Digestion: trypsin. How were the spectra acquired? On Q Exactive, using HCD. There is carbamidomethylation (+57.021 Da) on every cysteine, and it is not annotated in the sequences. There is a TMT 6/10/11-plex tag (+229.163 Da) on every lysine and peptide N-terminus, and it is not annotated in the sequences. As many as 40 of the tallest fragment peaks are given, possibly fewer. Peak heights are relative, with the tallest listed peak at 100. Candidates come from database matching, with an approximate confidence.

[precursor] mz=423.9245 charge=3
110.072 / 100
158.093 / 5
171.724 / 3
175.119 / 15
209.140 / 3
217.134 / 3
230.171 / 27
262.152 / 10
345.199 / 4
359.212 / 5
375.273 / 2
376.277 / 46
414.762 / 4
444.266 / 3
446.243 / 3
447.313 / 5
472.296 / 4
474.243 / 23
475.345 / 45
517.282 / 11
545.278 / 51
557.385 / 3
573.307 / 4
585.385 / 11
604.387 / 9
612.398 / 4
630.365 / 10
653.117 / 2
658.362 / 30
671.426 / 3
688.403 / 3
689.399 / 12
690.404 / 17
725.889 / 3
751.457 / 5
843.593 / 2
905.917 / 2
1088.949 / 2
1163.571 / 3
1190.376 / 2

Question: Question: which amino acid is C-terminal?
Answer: K = lysine.

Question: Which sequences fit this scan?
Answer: DEALHVK
ID confidence: 0.99

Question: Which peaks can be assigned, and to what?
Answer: 110.07 [imm. H] | 230.17 [intact tag] | 345.20 [b1] | 376.28 [y1] | 446.24 [a2] | 474.24 [b2] | 475.35 [y2] | 517.28 [a3] | 545.28 [b3] | 630.37 [a4] | 658.36 [b4]

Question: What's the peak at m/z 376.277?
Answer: m/z 376.277 is due to y1, that is, the last residue (K), charge 1+.

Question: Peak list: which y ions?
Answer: y1 and y2.